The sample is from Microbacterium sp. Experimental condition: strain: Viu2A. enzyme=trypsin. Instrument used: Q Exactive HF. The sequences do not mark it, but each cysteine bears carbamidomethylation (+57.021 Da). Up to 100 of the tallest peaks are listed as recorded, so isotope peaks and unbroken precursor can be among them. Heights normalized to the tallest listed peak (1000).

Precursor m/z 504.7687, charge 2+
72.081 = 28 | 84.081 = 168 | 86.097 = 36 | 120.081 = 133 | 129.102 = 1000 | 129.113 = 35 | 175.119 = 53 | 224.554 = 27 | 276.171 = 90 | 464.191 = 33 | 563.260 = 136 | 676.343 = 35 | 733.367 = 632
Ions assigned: y1 +R at 175.12, y3 +CE at 464.19, y4 +V at 563.26, y5 +I at 676.34, y6 +G at 733.37, b2 +FK at 276.17, V immonium at 72.08, K-NH3 immonium at 84.08, L/I immonium at 86.10, F immonium at 120.08, R immonium at 129.11
ID: FKGIVCER (prob. 99%)
Modified residues: only the fixed ones
Chemical formula: C44H73N13O12S
Precursor mass error: +0.6 ppm
Matched intensity: 57%
Backbone bonds with an ion: 5 of 7
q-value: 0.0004
Precursor neutral mass: 1007.523 Da